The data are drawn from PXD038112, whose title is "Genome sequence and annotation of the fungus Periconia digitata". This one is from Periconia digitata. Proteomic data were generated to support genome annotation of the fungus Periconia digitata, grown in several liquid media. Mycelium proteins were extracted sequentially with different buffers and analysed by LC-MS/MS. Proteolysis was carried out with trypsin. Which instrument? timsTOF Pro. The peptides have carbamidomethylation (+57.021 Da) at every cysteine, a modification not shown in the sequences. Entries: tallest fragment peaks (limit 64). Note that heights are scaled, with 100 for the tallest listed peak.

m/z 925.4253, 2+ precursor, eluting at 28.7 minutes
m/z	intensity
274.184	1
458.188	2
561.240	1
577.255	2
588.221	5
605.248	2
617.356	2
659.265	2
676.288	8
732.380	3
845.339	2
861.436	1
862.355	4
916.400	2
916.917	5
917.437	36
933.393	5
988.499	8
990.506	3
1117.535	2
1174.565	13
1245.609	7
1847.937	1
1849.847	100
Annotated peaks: y2 +VR = 274.184; y5 +ETL = 617.356; y6 +D = 732.380; y9 +AGQ = 988.499; y10 +E = 1117.535; y11 +G = 1174.565; y12 +A = 1245.609; b4 = 458.188; b5 +F = 605.248; b6 +A = 676.288; b8 +GE = 862.355; b9 +A = 933.393; b5-NH3 = 588.221; b6-NH3 = 659.265; b8-NH3 = 845.339; a5 = 577.255; precursor-NH3++ = 916.917; precursor = 1849.847
ID: LDDNFAGEAGQDETLVR
Certainty: very high
Also possible: nothing close
Modifications: none; Monoisotopic mass: 1848.8490 Da; Intensity explained: 80%; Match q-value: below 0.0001; Protein: Autophagy-related protein 3 (PDIGIT_LOCUS10440, A0A9W4UKG3); Taxon: Periconia digitata; Measured neutral mass: 1848.836 Da